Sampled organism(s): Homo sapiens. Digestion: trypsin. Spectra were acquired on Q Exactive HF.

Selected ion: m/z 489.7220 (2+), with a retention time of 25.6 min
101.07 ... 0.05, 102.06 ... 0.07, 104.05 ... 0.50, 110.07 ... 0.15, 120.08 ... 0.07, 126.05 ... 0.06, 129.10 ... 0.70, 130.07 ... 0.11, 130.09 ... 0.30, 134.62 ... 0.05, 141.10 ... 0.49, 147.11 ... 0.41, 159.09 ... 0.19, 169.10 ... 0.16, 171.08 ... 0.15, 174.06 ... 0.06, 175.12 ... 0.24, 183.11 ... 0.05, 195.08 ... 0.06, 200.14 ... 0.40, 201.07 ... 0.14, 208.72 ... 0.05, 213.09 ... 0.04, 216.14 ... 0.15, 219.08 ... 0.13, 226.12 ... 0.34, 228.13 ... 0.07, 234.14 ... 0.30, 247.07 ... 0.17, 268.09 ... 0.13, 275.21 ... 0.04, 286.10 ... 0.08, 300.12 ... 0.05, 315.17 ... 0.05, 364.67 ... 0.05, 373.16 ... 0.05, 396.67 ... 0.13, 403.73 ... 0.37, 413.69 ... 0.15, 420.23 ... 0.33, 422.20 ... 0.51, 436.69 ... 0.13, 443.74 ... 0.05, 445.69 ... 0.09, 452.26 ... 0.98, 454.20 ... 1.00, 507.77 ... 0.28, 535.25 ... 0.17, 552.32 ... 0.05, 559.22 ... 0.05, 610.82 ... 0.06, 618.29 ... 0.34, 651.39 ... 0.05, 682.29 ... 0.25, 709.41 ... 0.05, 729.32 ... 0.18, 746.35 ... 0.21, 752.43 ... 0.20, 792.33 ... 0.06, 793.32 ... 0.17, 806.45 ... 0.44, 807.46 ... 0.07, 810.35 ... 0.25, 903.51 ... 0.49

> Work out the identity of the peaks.
147.11: y1 +K
234.14: y2 +S
420.23: y3 +W
535.25: y4 +D
682.29: y5 +M(+15.99)
810.35: y6 +Q
454.20: y7^2+ +P
169.10: b2 +AP
559.22: b5 +QM(+15.99)D
129.10: y1-H2O
130.09: y1-NH3
216.14: y2-H2O
618.29: y5-CH4SO
746.35: y6-CH4SO
792.33: y6-H2O
793.32: y6-NH3
396.67: y6-H2O^2+
422.20: y7-CH4SO^2+
445.69: y7-NH3^2+
141.10: a2
373.16: int PQM(+15.99)
101.07: imm. Q
104.05: imm. M
159.09: imm. W

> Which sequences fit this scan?
APQM(+15.99)DWSK
How sure: 0.99

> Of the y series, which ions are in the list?
y1, y2, y3, y4, y5, y6 and y7.

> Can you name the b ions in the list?
b2 and b5.